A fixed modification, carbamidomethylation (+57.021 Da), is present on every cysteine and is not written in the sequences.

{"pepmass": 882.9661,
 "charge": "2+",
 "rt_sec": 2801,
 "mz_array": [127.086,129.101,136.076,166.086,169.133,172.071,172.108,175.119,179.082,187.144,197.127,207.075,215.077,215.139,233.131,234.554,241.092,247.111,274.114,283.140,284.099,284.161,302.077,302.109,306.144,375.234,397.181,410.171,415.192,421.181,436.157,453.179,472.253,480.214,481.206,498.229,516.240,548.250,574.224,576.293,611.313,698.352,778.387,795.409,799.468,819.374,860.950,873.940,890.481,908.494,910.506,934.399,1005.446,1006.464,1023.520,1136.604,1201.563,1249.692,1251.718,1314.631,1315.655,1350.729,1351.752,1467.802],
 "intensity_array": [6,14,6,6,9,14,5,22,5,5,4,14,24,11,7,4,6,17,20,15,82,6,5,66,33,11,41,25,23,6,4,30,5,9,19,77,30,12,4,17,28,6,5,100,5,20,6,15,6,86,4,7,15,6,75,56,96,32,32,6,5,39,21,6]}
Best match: [+43.0058]-GNSLTLIDLPGHESLR
ID confidence: 99%
Modifications: carbamylation on the N-terminus | Elemental formula: C75H125N23O26 | Cleavages seen: 11 of 15 | Protein match: Signal recognition particle receptor subunit beta (SRPRB, Q9Y5M8) | Location: 110-125 | Organism: Homo sapiens | Stretches of unproven order: G1-N2, G11-E13, S14-L15
Ion assignments:
y(1)+	175.119
internal LT-CO	187.144
internal LT-H2O	197.127
b(2)+	215.077
internal LT	215.139
a(3)+	274.114
b(3)-H2O+	284.099
b(3)+	302.109
y(3)+	375.234
b(4)-H2O+	397.181
b(4)+	415.192
internal PGHE	421.181
b(5)-H2O+	498.229
b(5)+	516.240
b(6)-H2O+	611.313
y(6)+	698.352
y(7)-NH3+	778.387
y(7)+	795.409
y(8)-H2O+	890.481
y(8)+	908.494
y(9)+	1023.520
y(10)+	1136.604
y(11)+	1249.692
y(12)+	1350.729

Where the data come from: The sample under study is from Homo sapiens. Conditions of this sample: material: lung tissue; clinical group: lung squamous cell carcinoma tumor; method: label-free LC-MS/MS, Q Exactive, basic reversed-phase fractionation; fraction: bRPLC fraction 01. The digest was prepared with trypsin. The technique used to fragment the peptides was HCD.